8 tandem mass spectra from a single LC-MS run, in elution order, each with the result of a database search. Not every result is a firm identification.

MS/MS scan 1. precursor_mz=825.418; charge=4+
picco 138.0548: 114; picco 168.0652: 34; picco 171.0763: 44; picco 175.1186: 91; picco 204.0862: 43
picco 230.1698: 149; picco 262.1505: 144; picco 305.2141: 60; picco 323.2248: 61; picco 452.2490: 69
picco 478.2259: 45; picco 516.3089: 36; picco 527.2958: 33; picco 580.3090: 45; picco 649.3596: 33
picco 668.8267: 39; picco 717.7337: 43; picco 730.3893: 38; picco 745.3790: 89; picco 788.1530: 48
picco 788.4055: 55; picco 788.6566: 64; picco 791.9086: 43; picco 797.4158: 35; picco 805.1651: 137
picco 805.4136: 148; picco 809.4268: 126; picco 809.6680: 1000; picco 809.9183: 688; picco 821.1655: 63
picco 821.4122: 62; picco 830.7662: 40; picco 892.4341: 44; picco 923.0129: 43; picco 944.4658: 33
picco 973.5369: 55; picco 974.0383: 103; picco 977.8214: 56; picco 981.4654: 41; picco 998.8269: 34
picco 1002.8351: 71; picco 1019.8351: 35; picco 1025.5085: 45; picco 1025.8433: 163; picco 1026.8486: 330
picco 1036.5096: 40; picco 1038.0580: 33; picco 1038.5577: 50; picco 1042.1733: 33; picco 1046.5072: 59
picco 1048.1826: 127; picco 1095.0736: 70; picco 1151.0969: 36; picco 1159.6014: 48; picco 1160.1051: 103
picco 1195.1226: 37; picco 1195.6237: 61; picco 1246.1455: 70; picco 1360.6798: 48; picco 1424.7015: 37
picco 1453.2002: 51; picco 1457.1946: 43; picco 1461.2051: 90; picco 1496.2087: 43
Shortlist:
* [TMTpro]-M[Oxidation]QNDTAENETTEK[TMTpro]EE[Methyl]K[TMTpro]SESR [low]
* [TMTpro]-M[Oxidation]QNDTAENETTE[Methyl]K[TMTpro]EEK[TMTpro]SESR [very low]
* [TMTpro]-M[Oxidation]QNDTAENETTEK[TMTpro]E[Methyl]EK[TMTpro]SESR [very low]
* [TMTpro]-M[Oxidation]QNDTAENETTEK[TMTpro]EEK[TMTpro]SE[Methyl]SR [very low]
The fragments leave the site open.
Measured neutral mass: 3297.643 Da
Fragment matches (top candidate): 262.15 -> y2, 974.04 -> y11++ isotope, 1160.11 -> y14++ isotope, 175.12 -> y1, 745.38 -> b4-CH4SO, 1095.07 -> y13++, 452.25 -> b1, 821.17 -> precursor-NH3++++, 821.41 -> precursor-NH3++++ isotope, 1195.62 -> y15++ isotope, 305.21 -> intact tag, 1046.51 -> b7-CH4SO, 973.54 -> y11++, 1038.56 -> y12++ isotope, 1159.60 -> y14++, 580.31 -> b2, 478.23 -> y4, 923.01 -> y10++, 981.47 -> b6, 830.77 -> y16+++, 730.39 -> y13+++, 1195.12 -> y15++, 1151.10 -> y14-NH3++, 516.31 -> b2-CH4SO, 1038.06 -> y12++, 649.36 -> y11+++, 527.30 -> y6++

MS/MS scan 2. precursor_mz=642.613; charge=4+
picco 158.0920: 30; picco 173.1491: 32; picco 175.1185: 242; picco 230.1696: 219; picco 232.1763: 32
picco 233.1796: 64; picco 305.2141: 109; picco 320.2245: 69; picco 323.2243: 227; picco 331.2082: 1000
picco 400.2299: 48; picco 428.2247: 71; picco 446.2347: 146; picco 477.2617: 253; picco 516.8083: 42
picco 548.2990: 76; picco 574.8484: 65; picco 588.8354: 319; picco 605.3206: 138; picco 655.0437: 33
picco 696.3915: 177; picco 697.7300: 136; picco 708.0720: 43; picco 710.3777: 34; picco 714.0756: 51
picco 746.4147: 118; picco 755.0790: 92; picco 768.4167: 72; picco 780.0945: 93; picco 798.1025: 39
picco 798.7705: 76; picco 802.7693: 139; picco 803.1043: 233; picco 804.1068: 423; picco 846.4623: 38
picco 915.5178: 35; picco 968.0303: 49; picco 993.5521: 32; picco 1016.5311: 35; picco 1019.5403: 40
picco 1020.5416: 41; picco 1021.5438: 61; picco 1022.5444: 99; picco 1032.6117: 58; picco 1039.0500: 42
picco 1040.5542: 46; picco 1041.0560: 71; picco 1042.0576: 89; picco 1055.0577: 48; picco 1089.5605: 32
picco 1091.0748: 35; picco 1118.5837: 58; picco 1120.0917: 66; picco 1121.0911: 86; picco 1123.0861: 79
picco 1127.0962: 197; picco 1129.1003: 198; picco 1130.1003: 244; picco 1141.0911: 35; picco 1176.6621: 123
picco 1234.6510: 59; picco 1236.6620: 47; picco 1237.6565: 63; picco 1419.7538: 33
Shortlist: none found
Measured neutral mass: 2566.423 Da

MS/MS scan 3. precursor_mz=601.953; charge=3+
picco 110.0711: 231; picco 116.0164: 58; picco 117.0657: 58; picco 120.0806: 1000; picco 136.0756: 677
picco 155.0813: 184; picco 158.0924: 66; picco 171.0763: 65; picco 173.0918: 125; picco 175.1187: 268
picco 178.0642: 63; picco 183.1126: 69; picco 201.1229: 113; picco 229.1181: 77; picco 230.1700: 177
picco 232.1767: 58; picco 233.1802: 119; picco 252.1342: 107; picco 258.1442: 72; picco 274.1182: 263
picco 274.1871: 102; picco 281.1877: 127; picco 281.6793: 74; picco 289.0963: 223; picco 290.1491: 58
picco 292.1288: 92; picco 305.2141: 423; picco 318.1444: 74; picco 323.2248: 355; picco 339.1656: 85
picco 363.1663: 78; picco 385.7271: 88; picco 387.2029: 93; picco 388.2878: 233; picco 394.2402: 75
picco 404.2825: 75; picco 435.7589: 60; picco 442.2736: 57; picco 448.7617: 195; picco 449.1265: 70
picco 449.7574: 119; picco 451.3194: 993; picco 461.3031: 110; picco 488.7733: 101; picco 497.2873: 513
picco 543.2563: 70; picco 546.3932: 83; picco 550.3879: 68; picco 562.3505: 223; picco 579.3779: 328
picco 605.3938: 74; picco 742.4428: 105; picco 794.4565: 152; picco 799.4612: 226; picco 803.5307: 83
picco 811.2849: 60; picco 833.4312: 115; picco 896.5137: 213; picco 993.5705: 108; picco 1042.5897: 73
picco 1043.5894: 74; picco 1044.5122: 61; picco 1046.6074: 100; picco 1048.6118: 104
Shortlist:
* GSFAC[Carbamidomethyl]QC[Carbamidomethyl]PPGYQK[TMTpro] [very high]
Calculated monoisotopic mass: 1802.8405 Da
Backbone bonds with an ion: 8 of 12
Measured neutral mass: 1802.837 Da
Fragment matches: 120.08 -> imm(F), 451.32 -> y1, 136.08 -> imm(Y), 497.29 -> y6++, 305.21 -> intact tag, 579.38 -> y2, 274.12 -> b3-H2O, 799.46 -> y4, 562.35 -> y2-NH3, 289.10 -> int. C[Carbamidomethyl]Q, 896.51 -> y5, 448.76 -> y5++, 155.08 -> int. PG, 993.57 -> y6, 252.13 -> int. PPG, 742.44 -> y3, 488.77 -> y6-NH3++, 292.13 -> b3, 363.17 -> b4, 281.68 -> y2-NH3++, 318.14 -> int. PGY, 449.13 -> int. C[Carbamidomethyl]QC[Carbamidomethyl], 543.26 -> int. PPGYQ, 811.28 -> b7, 117.07 -> a2

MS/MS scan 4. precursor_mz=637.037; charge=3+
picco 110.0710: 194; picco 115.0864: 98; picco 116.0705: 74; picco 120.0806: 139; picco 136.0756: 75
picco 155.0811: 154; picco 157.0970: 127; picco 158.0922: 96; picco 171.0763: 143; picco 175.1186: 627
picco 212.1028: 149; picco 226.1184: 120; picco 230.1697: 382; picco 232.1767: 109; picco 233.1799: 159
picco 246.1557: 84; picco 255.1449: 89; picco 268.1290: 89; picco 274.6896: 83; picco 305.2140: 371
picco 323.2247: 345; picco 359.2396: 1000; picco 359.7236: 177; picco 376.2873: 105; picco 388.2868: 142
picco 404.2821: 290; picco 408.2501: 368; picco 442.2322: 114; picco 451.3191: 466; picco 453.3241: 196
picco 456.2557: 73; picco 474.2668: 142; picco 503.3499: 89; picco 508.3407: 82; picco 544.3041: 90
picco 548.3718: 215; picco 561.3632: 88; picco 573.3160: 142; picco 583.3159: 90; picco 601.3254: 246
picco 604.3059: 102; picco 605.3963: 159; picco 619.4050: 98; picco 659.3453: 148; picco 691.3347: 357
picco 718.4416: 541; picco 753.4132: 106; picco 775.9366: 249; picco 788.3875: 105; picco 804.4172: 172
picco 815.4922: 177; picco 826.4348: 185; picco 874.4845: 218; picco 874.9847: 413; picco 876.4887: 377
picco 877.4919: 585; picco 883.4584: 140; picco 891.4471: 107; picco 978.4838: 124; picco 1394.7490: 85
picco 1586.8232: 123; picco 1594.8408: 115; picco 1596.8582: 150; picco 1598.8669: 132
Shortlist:
* [TMTpro]-VVGK[TMTpro]EQ[Deamidated]GQN[Deamidated]LAR [very high]
Calculated monoisotopic mass: 1908.0926 Da
Backbone bonds with an ion: 8 of 11
Measured neutral mass: 1908.089 Da
Fragment matches: 359.24 -> y3, 175.12 -> y1, 718.44 -> int. VGK[TMTpro]E, 305.21 -> intact tag, 404.28 -> b1, 775.94 -> b9++, 659.35 -> y6, 474.27 -> y4, 753.41 -> y11++, 788.39 -> y7, 376.29 -> a1, 158.09 -> y1-NH3, 503.35 -> b2, 561.36 -> b5++, 246.16 -> y2, 456.26 -> y4-H2O

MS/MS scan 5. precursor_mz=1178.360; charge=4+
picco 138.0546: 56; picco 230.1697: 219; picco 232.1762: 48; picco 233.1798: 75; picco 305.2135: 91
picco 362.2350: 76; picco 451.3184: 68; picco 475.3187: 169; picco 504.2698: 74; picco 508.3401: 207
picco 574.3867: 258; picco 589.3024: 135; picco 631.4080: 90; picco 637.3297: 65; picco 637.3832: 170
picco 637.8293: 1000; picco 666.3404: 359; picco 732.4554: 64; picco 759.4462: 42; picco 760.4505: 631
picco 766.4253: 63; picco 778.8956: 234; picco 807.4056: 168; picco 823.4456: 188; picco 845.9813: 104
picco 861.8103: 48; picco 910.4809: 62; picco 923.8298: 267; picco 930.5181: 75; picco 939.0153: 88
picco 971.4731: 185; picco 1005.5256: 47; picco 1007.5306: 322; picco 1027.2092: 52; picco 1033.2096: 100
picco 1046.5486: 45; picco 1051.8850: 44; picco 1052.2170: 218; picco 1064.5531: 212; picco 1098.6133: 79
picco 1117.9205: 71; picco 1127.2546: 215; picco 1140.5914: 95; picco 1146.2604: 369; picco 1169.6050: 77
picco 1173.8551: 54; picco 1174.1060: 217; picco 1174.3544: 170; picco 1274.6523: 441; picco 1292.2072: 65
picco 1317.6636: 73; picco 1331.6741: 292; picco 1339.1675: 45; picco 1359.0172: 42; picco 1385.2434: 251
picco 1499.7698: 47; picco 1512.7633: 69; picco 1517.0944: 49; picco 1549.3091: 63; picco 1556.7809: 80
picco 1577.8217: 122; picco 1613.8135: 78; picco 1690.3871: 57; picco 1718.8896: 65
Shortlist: unassigned
Measured neutral mass: 4709.411 Da

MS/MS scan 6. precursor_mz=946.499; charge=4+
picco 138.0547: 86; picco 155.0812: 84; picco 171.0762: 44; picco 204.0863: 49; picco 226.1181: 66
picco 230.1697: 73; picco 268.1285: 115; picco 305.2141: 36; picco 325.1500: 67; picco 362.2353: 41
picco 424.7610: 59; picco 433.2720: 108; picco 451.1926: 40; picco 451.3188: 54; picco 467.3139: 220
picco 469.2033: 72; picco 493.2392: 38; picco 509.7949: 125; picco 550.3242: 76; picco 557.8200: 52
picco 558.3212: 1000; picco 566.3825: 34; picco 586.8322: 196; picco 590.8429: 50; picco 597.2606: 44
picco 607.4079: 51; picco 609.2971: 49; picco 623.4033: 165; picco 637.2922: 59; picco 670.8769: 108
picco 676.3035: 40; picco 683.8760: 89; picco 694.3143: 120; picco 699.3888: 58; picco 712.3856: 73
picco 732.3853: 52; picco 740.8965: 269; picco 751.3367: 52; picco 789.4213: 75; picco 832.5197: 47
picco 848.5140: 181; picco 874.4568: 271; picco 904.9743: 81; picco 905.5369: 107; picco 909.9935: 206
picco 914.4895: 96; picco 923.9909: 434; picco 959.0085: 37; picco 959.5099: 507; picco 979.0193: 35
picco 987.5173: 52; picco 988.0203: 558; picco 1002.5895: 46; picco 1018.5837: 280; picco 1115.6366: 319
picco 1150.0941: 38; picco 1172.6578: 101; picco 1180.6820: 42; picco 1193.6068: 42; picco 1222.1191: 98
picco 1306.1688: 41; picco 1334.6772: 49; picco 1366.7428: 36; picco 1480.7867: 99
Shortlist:
* [TMTpro]-GAP[Oxidation]GEK[TMTpro]GEGGP[Oxidation]P[Oxidation]GVAGPP[Oxidation]GGSGPAGPP[Oxidation]GP[Oxidation]QGVK[TMTpro] [moderate]
Measured neutral mass: 3781.967 Da
Fragment matches: 558.32 -> y8++, 988.02 -> b16++, 959.51 -> b15++, 923.99 -> b14++, 1115.64 -> y8, 1018.58 -> y7, 874.46 -> b13++, 586.83 -> y9++, 848.51 -> y5, 509.79 -> y7++, 268.13 -> int. GPP[Oxidation], 670.88 -> y11++, 433.27 -> b2, 905.54 -> y6, 1172.66 -> y9, 1222.12 -> b22++, 155.08 -> int. GP, 904.97 -> y17++, 789.42 -> b11++, 469.20 -> int. P[Oxidation]GP[Oxidation]QG, 325.15 -> int. GPP[Oxidation]G, 226.12 -> int. AGP, 424.76 -> y5++, 699.39 -> y12++, 451.32 -> y1, 732.39 -> b5, 607.41 -> y3, 1334.68 -> b25++, 171.08 -> int. P[Oxidation]G, 1193.61 -> b21++, 362.24 -> b1, 1306.17 -> b24++, 493.24 -> int. PAGPP[Oxidation]G, 1150.09 -> b20++, 305.21 -> intact tag, 979.02 -> b16-H2O++

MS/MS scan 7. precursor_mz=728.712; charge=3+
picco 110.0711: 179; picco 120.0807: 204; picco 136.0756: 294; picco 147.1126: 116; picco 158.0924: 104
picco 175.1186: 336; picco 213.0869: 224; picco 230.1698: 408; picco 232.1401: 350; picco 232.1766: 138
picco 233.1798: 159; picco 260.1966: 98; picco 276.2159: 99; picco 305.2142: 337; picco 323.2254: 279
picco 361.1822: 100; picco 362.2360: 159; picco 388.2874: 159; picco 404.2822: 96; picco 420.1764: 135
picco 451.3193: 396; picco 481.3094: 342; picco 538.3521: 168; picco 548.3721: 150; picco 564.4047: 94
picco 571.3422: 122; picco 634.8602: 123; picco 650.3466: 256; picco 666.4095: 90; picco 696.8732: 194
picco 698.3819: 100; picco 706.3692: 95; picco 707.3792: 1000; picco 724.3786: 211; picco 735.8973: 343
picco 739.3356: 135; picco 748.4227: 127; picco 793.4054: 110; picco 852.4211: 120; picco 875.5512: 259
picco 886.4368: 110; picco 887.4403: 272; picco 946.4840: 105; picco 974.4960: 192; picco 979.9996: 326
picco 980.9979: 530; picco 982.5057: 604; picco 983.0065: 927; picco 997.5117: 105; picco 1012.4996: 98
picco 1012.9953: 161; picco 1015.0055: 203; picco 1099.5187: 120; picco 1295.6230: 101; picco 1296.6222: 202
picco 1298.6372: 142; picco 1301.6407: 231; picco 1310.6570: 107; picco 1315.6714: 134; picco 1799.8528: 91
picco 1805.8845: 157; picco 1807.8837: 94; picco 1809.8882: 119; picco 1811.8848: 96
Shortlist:
* [TMTpro]-M[Oxidation]FN[Deamidated]GEK[TMTpro]INYTEGR [high]
Calculated monoisotopic mass: 2183.1178 Da
Backbone bonds with an ion: 8 of 12
Measured neutral mass: 2183.114 Da
Fragment matches: 707.38 -> y9++, 232.14 -> y2, 735.90 -> y10++, 305.21 -> intact tag, 175.12 -> y1, 136.08 -> imm(Y), 650.35 -> b3-CH4SO, 120.08 -> imm(F), 739.34 -> y6, 1315.67 -> b6-NH3, 852.42 -> y7, 793.41 -> y11++, 158.09 -> y1-NH3, 698.38 -> y9-H2O++, 361.18 -> y3

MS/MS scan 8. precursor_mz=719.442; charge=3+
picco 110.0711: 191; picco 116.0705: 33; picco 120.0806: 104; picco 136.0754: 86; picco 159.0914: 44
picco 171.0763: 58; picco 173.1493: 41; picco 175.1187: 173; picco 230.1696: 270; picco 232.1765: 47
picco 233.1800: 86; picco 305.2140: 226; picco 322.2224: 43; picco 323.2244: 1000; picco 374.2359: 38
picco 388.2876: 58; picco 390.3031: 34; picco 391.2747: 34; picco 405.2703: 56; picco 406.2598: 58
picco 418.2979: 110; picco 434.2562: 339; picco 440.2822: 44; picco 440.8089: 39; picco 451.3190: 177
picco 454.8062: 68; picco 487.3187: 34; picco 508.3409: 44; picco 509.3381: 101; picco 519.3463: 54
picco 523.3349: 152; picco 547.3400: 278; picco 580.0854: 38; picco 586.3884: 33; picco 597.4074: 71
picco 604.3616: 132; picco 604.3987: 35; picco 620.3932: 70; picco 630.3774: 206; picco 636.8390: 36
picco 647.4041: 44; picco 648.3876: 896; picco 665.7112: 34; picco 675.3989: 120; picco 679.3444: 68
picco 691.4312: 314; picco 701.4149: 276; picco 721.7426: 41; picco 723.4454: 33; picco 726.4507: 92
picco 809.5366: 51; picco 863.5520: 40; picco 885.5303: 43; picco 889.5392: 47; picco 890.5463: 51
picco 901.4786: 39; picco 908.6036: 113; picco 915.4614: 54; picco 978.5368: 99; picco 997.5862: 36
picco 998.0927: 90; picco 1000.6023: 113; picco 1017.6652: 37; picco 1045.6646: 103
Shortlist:
* [TMTpro]-LVIK[TMTpro]DHDEPIVLR picked at isotope +1 [moderate]
Measured neutral mass: 2155.304 Da (M+1 peak)
Fragment matches: 305.21 -> intact tag, 110.07 -> imm(H), 175.12 -> y1, 418.30 -> b1, 978.54 -> y8, 726.45 -> y6, 597.41 -> y5, 390.30 -> a1

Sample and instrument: Sample species: Homo sapiens. The proteins had been digested by trypsin. Mass spectrometer: Orbitrap Exploris 480. Fragmentation method: HCD.